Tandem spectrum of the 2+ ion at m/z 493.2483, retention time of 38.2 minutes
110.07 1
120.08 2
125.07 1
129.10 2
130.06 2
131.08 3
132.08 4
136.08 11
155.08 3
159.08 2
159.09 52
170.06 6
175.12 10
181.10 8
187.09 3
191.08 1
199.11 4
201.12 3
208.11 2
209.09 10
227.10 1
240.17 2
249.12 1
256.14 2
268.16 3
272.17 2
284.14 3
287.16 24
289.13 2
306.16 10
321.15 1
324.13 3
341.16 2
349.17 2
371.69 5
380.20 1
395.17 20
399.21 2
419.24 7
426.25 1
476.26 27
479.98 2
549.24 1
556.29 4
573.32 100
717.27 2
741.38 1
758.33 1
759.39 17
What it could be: {"Q(deam)PWPGIMR": "99%"}
Calculated monoisotopic mass: 984.4851 Da | Cleavages seen: 6 of 7 | Protein match: Acetyl-coenzyme A synthetase, cytoplasmic (ACSS2, Q9NR19) | Neutral mass: 984.482 Da
Peak labels: 175.12: y1; 306.16: y2; 419.24: y3; 476.26: y4; 573.32: y5; 287.16: y5++; 759.39: y6; 380.20: y6++; 227.10: b2; 289.13: y2-NH3; 556.29: y5-NH3; 371.69: y6-NH3++; 209.09: b2-H2O; 395.17: b3-H2O; 549.24: b5-H2O; 199.11: a2; 155.08: internal PG; 256.14: internal PW-CO; 268.16: internal PGI; 284.14: internal PW; 341.16: internal WPG; 399.21: internal PGIM; 159.09: immonium W

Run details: Biological source: Homo sapiens. Cleaved with trypsin. Ions fragmented via HCD.